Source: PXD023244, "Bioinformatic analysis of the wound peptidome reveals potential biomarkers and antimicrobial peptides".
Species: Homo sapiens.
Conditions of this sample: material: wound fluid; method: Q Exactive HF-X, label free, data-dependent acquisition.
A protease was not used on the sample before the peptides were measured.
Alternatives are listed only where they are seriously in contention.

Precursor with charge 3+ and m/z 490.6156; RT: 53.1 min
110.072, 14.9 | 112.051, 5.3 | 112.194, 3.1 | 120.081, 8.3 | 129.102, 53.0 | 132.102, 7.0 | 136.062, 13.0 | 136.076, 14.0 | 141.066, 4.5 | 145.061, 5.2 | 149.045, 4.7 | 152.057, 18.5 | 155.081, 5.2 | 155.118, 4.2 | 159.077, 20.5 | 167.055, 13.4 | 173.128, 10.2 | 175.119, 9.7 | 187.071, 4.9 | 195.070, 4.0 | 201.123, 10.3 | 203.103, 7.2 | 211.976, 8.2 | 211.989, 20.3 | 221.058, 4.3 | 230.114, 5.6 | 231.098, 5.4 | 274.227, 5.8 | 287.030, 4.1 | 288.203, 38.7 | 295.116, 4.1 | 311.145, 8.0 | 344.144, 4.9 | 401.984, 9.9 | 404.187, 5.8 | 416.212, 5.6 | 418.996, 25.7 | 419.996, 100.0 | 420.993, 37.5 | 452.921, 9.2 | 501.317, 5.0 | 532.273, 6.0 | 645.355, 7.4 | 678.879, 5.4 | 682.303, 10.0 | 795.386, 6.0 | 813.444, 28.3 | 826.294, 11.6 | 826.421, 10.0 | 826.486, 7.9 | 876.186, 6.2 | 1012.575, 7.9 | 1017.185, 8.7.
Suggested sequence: LSEKAKPALEDLR
Certainty: 0.99
Mods: none | Formula: C64H112N18O21 | Share of listed intensity explained: 20% | Cleavages seen: 8 of 12 | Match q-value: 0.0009 | Protein's organism: Homo sapiens | Residues the ladder does not order: E3-K4, A5-K6, P7-A8, E10-D11
Identified fragments: 175.12 y1, 288.20 y2, 532.27 y4, 645.36 y5, 813.44 y7, 1012.58 y9, 678.88 y12 2+, 452.92 y12 3+, 201.12 b2, 173.13 a2